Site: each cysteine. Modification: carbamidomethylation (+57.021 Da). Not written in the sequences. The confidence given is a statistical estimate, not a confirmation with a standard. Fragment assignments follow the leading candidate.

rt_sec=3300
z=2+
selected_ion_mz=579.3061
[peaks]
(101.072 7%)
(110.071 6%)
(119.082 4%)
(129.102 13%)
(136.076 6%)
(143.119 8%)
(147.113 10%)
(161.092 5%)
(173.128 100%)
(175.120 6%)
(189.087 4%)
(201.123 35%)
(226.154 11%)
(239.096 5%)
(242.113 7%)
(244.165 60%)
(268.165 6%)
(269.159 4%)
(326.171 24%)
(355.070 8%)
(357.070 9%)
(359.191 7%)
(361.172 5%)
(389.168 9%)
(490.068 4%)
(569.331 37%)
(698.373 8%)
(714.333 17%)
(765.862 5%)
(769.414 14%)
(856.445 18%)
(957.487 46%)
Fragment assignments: 129.10 is y1-H2O | 147.11 is y1 | 161.09 is int(TS-CO) | 173.13 is a2 | 189.09 is int(TS) | 201.12 is b2 | 226.15 is y2-H2O | 244.17 is y2 | 326.17 is int(PLD) | 359.19 is y3 | 389.17 is int(TSAE) | 569.33 is y5 | 698.37 is y6 | 769.41 is y7 | 856.45 is y8 | 957.49 is y9
Likeliest peptide: TVTSAEPLDPK (almost certain)
Modified residues: none | Molecular formula: C50H84N12O19 | Theoretical neutral mass: 1156.5976 Da | Matched intensity: 79% | Protein match: ATP synthase subunit 5, mitochondrial (ATP5, P09457) | Protein positions: 139-149 | Termini: one end was not made by the enzyme | Residues whose order the peaks leave open: T1-V2, P7-L8

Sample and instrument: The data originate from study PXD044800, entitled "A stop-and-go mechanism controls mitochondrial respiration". Sampled organism(s): Saccharomyces cerevisiae. Mitochondria solubilised in digitonin for blue-native PAGE slices, or in Laemmli buffer for SDS-PAGE sections; in-gel tryptic digestion; nano-LC C18 reversed phase; Orbitrap Exploris 480, positive mode, data-dependent HCD MS/MS, label-free. Experimental condition: material: mitochondria. Digestion was done with trypsin. Tandem mass spectra were obtained on Orbitrap Exploris 480.